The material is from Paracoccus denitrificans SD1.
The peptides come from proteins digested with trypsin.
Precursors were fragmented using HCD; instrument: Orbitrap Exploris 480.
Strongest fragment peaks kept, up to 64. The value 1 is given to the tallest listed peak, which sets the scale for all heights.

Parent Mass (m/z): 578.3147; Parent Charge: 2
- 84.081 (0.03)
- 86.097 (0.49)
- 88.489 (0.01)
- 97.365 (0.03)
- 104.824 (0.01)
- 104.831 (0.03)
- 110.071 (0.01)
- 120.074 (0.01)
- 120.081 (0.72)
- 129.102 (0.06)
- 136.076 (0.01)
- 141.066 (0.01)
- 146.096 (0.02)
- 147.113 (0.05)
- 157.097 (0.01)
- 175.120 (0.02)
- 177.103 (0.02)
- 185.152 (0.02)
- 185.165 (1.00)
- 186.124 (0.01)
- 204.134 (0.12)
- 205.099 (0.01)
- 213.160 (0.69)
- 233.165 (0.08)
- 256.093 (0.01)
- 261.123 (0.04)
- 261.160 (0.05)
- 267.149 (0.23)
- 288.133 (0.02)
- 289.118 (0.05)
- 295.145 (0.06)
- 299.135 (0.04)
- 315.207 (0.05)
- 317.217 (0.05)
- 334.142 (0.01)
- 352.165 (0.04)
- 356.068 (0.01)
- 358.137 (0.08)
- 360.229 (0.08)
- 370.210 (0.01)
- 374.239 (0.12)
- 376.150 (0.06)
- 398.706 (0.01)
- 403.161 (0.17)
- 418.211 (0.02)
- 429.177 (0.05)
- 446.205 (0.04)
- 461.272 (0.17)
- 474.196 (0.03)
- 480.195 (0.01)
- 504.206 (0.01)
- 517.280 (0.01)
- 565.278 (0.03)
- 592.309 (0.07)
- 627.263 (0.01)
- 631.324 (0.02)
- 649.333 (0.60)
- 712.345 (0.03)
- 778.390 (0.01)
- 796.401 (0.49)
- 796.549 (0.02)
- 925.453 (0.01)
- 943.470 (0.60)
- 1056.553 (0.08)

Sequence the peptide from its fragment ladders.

Precursor at m/z 578.3147 and 2+, hence neutral mass 1154.615 Da.

y ladder (C-terminus first), start = water + proton (19.018):
y1 147.113: +128.095 = K
y2 204.134: +57.021 = G
y3 317.217: +113.083 = L/I
y4 374.239: +57.022 = G
y5 461.272: +87.033 = S
y6 592.309: +131.037 = M
y7 649.333: +57.024 = G
y8 796.401: +147.068 = F
y9 943.470: +147.069 = F
y10 1056.553: +113.083 = L/I
Remaining mass between the last y ion and MH+: 99.07 = V

Reading from the N-terminal end, the b series starts at a proton (1.007):
b2 213.160: +212.153 = a gap that fits L/I + V (order open)
b3 360.229: +147.069 = F

We match the spectrum to VLFFGMSGLGK, calculated mass 1154.616 Da. The ladders do not distinguish L from I.

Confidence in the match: 99%
Fragment annotation:
  185.165 a(2)
  120.081 immonium F
  213.160 b(2)
  943.470 y(9)
  649.333 y(7)
  86.097 immonium L/I
  796.401 y(8)
  267.149 int FF-CO
  461.272 y(5)
  204.134 y(2)
  374.239 y(4)
  1056.553 y(10)
  360.229 b(3)
  233.165 int LF-CO
  592.309 y(6)
  295.145 int FF
  129.102 y(1)-H2O
  261.160 int LF
  317.217 y(3)
  147.113 y(1)
  352.165 int FFG
  84.081 immonium K-NH3
  631.324 y(7)-H2O
  177.103 int FG-CO
  778.390 y(8)-H2O
  186.124 y(2)-H2O
  398.706 y(8)²⁺
  205.099 int FG
  925.453 y(9)-H2O